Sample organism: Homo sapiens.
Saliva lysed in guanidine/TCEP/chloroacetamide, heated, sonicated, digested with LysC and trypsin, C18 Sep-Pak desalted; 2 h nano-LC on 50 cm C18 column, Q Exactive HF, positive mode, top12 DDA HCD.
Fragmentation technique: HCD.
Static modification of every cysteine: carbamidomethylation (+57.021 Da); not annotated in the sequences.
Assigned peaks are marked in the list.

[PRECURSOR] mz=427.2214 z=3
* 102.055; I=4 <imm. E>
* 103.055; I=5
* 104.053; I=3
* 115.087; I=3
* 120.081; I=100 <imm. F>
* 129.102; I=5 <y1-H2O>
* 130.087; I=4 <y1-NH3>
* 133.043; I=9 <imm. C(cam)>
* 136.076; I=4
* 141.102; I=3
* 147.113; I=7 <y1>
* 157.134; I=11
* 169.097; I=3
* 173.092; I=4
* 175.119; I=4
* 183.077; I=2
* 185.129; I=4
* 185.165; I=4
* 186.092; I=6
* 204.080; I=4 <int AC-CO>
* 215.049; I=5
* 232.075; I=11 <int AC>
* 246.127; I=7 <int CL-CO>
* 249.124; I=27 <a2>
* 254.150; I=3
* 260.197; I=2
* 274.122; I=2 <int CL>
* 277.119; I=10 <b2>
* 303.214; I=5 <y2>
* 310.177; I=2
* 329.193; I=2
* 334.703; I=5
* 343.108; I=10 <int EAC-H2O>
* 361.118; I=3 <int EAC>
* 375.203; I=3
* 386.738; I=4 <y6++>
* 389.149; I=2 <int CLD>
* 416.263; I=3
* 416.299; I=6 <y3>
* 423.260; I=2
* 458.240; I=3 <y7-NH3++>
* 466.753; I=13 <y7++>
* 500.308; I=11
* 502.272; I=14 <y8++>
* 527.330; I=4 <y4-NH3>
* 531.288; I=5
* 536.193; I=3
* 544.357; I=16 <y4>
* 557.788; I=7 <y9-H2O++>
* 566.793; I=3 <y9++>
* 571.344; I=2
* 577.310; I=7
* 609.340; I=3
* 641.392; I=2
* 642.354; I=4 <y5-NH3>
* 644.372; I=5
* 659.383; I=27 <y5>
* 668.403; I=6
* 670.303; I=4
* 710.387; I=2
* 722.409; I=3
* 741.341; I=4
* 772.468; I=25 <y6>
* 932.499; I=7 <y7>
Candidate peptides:
  FEACLDQLRK - 99%
Modifications: only the fixed ones
Calculated mass: 1278.6391 Da
Mass error: +2.6 ppm
Protein's organism: Homo sapiens
Precursor neutral mass: 1278.642 Da